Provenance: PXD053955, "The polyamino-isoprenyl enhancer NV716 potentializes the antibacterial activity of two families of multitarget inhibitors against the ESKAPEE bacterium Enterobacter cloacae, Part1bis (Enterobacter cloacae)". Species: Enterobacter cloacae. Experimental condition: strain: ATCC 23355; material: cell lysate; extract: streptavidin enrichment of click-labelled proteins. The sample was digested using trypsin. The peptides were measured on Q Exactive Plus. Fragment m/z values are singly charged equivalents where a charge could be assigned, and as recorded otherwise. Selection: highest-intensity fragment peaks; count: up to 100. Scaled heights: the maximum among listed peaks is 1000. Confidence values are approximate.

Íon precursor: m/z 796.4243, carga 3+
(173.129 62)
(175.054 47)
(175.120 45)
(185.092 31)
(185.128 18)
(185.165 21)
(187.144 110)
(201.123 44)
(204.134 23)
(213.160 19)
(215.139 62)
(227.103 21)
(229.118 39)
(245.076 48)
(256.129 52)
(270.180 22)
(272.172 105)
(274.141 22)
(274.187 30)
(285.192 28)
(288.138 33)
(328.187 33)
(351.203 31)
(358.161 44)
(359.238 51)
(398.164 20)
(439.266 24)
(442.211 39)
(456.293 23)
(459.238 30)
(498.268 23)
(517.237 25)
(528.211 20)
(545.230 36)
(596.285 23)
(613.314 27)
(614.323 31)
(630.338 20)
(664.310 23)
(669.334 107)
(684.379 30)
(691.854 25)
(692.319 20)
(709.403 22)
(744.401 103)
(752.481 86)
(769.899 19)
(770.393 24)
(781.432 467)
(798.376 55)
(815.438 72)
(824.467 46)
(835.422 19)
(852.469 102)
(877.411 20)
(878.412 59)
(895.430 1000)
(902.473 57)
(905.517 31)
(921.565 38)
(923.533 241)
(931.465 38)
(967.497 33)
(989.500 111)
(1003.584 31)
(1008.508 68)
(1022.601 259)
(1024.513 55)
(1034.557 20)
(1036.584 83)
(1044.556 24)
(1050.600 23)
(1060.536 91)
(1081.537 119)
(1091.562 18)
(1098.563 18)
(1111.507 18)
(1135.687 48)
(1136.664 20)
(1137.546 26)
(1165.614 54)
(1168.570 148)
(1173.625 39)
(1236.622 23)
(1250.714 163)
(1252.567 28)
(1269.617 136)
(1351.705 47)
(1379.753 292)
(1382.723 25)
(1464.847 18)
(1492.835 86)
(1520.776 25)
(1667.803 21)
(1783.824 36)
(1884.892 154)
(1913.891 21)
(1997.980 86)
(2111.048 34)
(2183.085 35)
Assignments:
y2 204.13
y3 351.20
y4 498.27
y6 669.33
y7 798.38
y8 895.43
y9 1008.51
y10 1137.55
y11 1252.57
b2 215.14
b5 614.32
b7 824.47
b8 923.53
b9 1022.60
b10 1135.69
b11 1250.71
b12 1379.75
b13 1492.84
y8-H2O 877.41
y8-NH3 878.41
b8-H2O 905.52
a2 187.14
a13 1464.85
internal-LV-CO 185.17
internal-ID-CO 201.12
internal-LV 213.16
internal-PE 227.10
internal-ID 229.12
internal-DE 245.08
internal-VLD 328.19
internal-LDE 358.16
internal-PEGN 398.16
Rank 1: TIDQRPLVVLDEIPEGNFFGK
Probability correct: 99%
Could also be: none found
Theoretical neutral mass: 2386.2533 Da; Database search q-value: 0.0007; Protein: serine-type D-Ala-D-Ala carboxypeptidase (dacA, A0A7H8UMW0); Protein positions: 369-389; Order not shown by the fragments: T1-I2, D3-R5, P6-L7, G16-N17, G20-K21